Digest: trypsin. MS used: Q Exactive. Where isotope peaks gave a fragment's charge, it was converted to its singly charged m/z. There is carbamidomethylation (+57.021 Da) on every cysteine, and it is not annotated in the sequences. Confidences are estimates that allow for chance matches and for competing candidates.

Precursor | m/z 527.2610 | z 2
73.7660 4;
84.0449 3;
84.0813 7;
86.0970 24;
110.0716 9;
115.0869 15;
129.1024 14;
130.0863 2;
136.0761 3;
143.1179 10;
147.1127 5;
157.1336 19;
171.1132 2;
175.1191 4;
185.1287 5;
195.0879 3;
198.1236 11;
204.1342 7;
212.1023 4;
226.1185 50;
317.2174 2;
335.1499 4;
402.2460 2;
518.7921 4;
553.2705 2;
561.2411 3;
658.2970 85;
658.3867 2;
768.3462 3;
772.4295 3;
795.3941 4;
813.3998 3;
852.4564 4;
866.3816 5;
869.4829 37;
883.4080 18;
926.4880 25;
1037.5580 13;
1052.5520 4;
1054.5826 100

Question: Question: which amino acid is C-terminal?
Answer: Arginine, i.e. R.

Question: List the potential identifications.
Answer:
- GIPQPPECR (firm, 98%)

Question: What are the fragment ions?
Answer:
- y5, 658.30
- imm. L/I, 86.10
- y7, 883.41
- a2, 143.12
- y7-NH3, 866.38
- y2, 335.15
- y1, 175.12
- y6-H2O, 768.35
- y4, 561.24
- imm. E-H2O, 84.04
- b2, 171.11

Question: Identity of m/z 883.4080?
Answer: Peak at m/z 883.4080, assigned y7: the last 7 residues (PQPPECR), charge 1+.

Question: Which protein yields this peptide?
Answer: UMOD/GP2/OIT3-like D8C domain-containing protein (NEMVEDRAFT_v1g239786, A7RPI5), residues 167 to 175; number of other genes with the same peptide: 3.